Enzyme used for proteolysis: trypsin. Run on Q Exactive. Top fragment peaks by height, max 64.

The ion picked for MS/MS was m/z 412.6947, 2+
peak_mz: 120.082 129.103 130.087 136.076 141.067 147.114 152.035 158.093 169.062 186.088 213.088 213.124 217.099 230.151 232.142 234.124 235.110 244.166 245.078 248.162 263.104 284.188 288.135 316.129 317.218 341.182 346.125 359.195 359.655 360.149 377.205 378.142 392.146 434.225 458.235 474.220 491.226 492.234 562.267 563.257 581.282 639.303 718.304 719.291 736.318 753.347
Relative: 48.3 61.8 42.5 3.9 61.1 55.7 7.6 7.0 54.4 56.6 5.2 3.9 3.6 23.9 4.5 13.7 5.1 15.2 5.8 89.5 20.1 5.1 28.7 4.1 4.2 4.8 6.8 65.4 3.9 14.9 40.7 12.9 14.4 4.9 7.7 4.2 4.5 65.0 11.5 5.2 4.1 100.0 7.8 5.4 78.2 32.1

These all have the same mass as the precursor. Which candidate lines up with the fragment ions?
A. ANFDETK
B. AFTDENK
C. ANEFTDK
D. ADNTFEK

Candidate A, ANFDETK.

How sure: secure
Assigned peaks:
Imm-F	120.082
y1-H2O	129.103
y1-NH3	130.087
y1	147.114
a2	158.093
b2-NH3	169.062
b2	186.088
y2-H2O	230.151
int(FD-CO)	235.110
int(DE)	245.078
y2	248.162
int(FD)	263.104
b3-NH3	316.129
int(DET)	346.125
y3-H2O	359.195
y3	377.205
int(FDE)	392.146
y4-H2O	474.220
y4	492.234
y5	639.303
y6-NH3	736.318
y6	753.347